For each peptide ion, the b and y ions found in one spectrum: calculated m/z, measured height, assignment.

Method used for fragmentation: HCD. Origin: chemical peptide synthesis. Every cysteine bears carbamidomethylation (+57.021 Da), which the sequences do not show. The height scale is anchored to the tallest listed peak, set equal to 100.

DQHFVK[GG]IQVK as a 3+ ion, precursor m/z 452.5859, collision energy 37
147.113 57 y1
244.093 9 b2
244.166 1 y4(2+)
246.181 59 y2
365.235 1 y5(2+)
374.240 36 y3
381.152 100 b3
435.217 3 b6(2+)
487.324 84 y4
528.220 73 b4
556.832 3 y8(2+)
627.289 48 b5
729.462 15 y5
828.530 5 y6
869.426 4 b6
975.599 3 y7

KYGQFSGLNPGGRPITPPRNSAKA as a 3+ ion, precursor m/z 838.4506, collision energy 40
218.150 45 y2
292.166 35 b2
349.187 20 b3
376.219 10 y4
490.262 10 y5
624.314 5 b5
646.363 10 y6
654.381 5 y12(2+)
711.402 10 y14(2+)
743.416 15 y7
759.929 70 y15(2+)
816.950 20 y16(2+)
840.469 90 y8
873.492 10 y17(2+)
902.003 35 y18(2+)
941.516 25 y9
945.519 70 y19(2+)
995.495 10 b9
1012.545 15 b19(2+)
1019.053 55 y20(2+)
1054.600 10 y10
1083.082 15 y21(2+)
1111.593 80 y22(2+)
1151.653 100 y11
1193.125 35 y23(2+)

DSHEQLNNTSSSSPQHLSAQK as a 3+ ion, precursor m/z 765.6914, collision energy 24
147.113 19 y1
275.171 8 y2
340.125 30 b3
342.195 9 y6(2+)
346.208 11 y3
433.241 34 y4
454.751 39 y8(2+)
469.168 39 b4
469.702 8 b8(2+)
498.267 17 y9(2+)
520.226 39 b9(2+)
541.783 9 y10(2+)
546.325 22 y5
563.742 9 b10(2+)
585.299 17 y11(2+)
597.226 25 b5
628.815 20 y12(2+)
679.339 12 y13(2+)
683.383 11 y6
694.290 8 b13(2+)
710.310 27 b6
736.360 9 y14(2+)
793.382 34 y15(2+)
811.442 6 y7
824.353 17 b7
849.924 34 y16(2+)
875.375 23 b16(2+)
908.495 100 y8
913.953 61 y17(2+)
931.917 22 b17(2+)
938.396 16 b8
975.433 5 b18(2+)
978.474 61 y18(2+)
995.527 19 y9
1010.951 12 b19(2+)
1039.444 9 b9
1074.981 34 b20(2+)
1082.559 20 y10
1126.476 6 b10
1169.591 27 y11
1256.623 28 y12
1387.572 8 b13

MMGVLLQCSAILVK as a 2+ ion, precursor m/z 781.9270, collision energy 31
147.113 21 y1
246.181 16 y2
263.088 53 b2
320.110 99 b3
359.265 23 y3
419.178 33 b4
472.349 14 y4
516.299 2 y9(2+)
532.262 17 b5
543.386 5 y5
572.842 2 y10(2+)
630.419 15 y6
645.346 11 b6
773.405 11 b7
790.449 48 y7
918.508 70 y8
1031.592 100 y9
1091.505 2 b10
1144.676 89 y10
1204.589 2 b11
1243.744 6 y11
1300.766 32 y12
1431.806 2 y13

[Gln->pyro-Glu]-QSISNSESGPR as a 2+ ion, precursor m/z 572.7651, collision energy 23
175.119 14 y1
272.172 15 y2
312.155 30 b3
329.193 42 y3
399.187 37 b4
416.225 54 y4
417.191 21 y8(2+)
473.733 12 y9(2+)
545.268 33 y5
600.262 30 b6
632.300 100 y6
729.305 24 b7
746.343 72 y7
816.337 44 b8
833.375 68 y8